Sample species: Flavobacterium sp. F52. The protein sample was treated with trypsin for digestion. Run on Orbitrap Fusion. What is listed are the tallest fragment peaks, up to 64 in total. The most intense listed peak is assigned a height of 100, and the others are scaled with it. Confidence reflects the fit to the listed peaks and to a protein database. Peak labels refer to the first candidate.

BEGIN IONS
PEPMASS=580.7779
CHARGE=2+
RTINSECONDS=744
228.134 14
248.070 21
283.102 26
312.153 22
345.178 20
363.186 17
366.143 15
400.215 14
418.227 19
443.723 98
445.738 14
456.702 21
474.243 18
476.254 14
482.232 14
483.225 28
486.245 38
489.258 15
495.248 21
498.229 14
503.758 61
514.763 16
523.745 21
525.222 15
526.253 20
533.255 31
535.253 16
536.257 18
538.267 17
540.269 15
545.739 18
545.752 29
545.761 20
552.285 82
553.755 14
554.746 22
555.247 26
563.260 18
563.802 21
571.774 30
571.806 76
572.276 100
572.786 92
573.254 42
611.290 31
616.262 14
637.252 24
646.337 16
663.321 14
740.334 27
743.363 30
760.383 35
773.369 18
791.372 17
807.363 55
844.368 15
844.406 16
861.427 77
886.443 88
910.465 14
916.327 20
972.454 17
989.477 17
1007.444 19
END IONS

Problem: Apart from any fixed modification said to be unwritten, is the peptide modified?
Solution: No, nothing to report.

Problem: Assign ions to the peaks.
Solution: 861.427 = y8+, 486.245 = y9-H2O++, 760.383 = y7+, 533.255 = y5+, 743.363 = y7-NH3+, 571.774 = parent-H2O++, 283.102 = b3-NH3+, 495.248 = y9++, 418.227 = y4+, 972.454 = y9-NH3+, 989.477 = y9+, 646.337 = y6+, 844.406 = y8-NH3+, 400.215 = y4-H2O+

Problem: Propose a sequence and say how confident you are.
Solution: GNQTNLDEAAK
P(correct): 99%

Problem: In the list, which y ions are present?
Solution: y4, y5, y6, y7, y8 and y9.

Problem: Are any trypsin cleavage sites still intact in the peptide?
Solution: Count: 0.

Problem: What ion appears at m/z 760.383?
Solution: You are looking at y7+ at m/z 760.383, which corresponds to the last 7 residues (NLDEAAK), charge 1+.